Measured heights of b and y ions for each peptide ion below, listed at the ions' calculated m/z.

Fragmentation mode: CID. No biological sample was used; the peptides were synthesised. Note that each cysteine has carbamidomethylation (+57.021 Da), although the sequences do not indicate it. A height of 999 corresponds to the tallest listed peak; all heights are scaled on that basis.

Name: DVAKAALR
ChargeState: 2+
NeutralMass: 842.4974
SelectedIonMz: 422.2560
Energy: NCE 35
msms:
  175.119: 160  # y1
  215.103: 133  # b2
  243.140: 6  # b5++
  279.690: 91  # y5++
  286.140: 53  # b3
  288.203: 49  # y2
  315.208: 427  # y6++
  335.200: 30  # b7++
  359.240: 146  # y3
  364.742: 613  # y7++
  414.235: 999  # b4
  430.277: 555  # y4
  485.272: 67  # b5
  556.309: 42  # b6
  558.372: 316  # y5
  629.409: 296  # y6
  669.393: 66  # b7
  728.478: 5  # y7

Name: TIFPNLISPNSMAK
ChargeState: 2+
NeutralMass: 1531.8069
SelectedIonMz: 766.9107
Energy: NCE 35
msms:
  215.139: 1  # b2
  218.150: 1  # y2
  349.190: 3  # y3
  362.207: 48  # b3
  424.221: 1  # y8++
  436.222: 5  # y4
  459.260: 3  # b4
  537.784: 3  # y10++
  550.265: 2  # y5
  573.303: 5  # b5
  586.311: 501  # y11++
  647.318: 88  # y6
  659.845: 999  # y12++
  686.387: 79  # b6
  716.387: 7  # y13++
  734.350: 348  # y7
  799.471: 87  # b7
  847.434: 196  # y8
  886.503: 22  # b8
  960.518: 40  # y9
  1074.561: 27  # y10
  1097.599: 4  # b10
  1171.614: 357  # y11
  1184.631: 4  # b11
  1315.672: 8  # b12
  1318.682: 74  # y12
  1386.709: 12  # b13
  1431.766: 1  # y13

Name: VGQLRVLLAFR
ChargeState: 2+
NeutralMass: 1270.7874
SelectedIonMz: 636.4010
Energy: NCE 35
msms:
  285.156: 119  # b3
  310.200: 12  # y5++
  322.187: 94  # y2
  327.208: 15  # b6++
  383.750: 32  # b7++
  393.224: 224  # y3
  398.240: 61  # b4
  437.785: 36  # y7++
  440.292: 35  # b8++
  494.327: 109  # y8++
  506.309: 300  # y4
  549.345: 202  # b10++
  554.341: 254  # b5
  558.356: 171  # y9++
  619.393: 999  # y5
  653.409: 95  # b6
  718.461: 635  # y6
  766.493: 283  # b7
  874.562: 26  # y7
  879.577: 494  # b8
  950.615: 718  # b9
  987.646: 19  # y8
  1097.683: 712  # b10
  1115.705: 166  # y9
  1172.726: 1  # y10

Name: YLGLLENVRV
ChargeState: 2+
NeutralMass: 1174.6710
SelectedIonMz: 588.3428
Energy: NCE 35
msms:
  274.187: 132  # y2
  277.155: 256  # b2
  334.176: 247  # b3
  365.216: 20  # y6++
  373.256: 62  # y3
  421.758: 1  # y7++
  447.260: 250  # b4
  450.269: 42  # y8++
  487.299: 213  # y4
  506.811: 82  # y9++
  529.803: 543  # b9++
  560.344: 266  # b5
  616.341: 564  # y5
  689.387: 81  # b6
  729.425: 789  # y6
  803.430: 15  # b7
  842.509: 82  # y7
  899.531: 999  # y8
  902.498: 63  # b8
  1012.615: 17  # y9
  1058.599: 5  # b9

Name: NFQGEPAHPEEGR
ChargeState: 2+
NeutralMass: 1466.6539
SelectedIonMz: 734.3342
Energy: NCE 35
msms:
  232.140: 39  # y2
  262.119: 23  # b2
  361.183: 63  # y3
  362.672: 12  # y6++
  390.177: 74  # b3
  398.191: 1  # y7++
  441.199: 1  # b8++
  447.199: 89  # b4
  490.226: 23  # y4
  511.239: 3  # y9++
  539.749: 42  # y10++
  554.246: 1  # b10++
  576.241: 83  # b5
  587.278: 808  # y5
  603.779: 75  # y11++
  618.768: 1  # b11++
  647.278: 6  # b12++
  673.294: 19  # b6
  677.313: 59  # y12++
  724.337: 124  # y6
  744.331: 17  # b7
  795.374: 32  # y7
  881.390: 500  # b8
  892.427: 999  # y8
  978.443: 9  # b9
  1021.470: 46  # y9
  1078.491: 265  # y10
  1107.485: 37  # b10
  1206.550: 43  # y11
  1236.528: 76  # b11
  1293.549: 6  # b12
  1353.618: 1  # y12

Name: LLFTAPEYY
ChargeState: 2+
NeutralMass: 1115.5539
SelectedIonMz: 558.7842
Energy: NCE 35
msms:
  182.081: 259  # y1
  227.175: 47  # b2
  345.145: 183  # y2
  374.244: 34  # b3
  474.187: 31  # y3
  475.292: 104  # b4
  546.329: 856  # b5
  571.240: 999  # y4
  642.277: 103  # y5
  643.381: 48  # b6
  743.325: 39  # y6
  772.424: 166  # b7
  890.393: 34  # y7
  935.487: 734  # b8
  1003.477: 1  # y8

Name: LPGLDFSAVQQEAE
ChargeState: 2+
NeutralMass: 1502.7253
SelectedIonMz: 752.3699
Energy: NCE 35
msms:
  211.144: 1  # b2
  219.098: 31  # y2
  268.166: 5  # b3
  348.140: 38  # y3
  381.250: 15  # b4
  476.199: 123  # y4
  496.277: 39  # b5
  604.257: 386  # y5
  643.345: 999  # b6
  703.326: 132  # y6
  730.377: 104  # b7
  774.363: 56  # y7
  801.414: 151  # b8
  861.395: 113  # y8
  900.483: 715  # b9
  1008.463: 27  # y9
  1028.541: 406  # b10
  1123.490: 20  # y10
  1156.600: 163  # b11
  1236.574: 1  # y11
  1285.642: 260  # b12
  1293.596: 1  # y12
  1356.679: 57  # b13
  1390.649: 1  # y13

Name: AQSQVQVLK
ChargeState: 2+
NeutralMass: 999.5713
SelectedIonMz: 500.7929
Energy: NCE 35
msms:
  147.113: 19  # y1
  200.103: 298  # b2
  244.166: 2  # y4++
  260.197: 70  # y2
  287.135: 41  # b3
  359.265: 77  # y3
  401.245: 17  # y7++
  415.194: 32  # b4
  465.274: 50  # y8++
  487.324: 122  # y4
  514.262: 46  # b5
  586.392: 102  # y5
  642.321: 39  # b6
  714.451: 134  # y6
  741.389: 58  # b7
  801.483: 999  # y7
  854.473: 103  # b8
  929.541: 2  # y8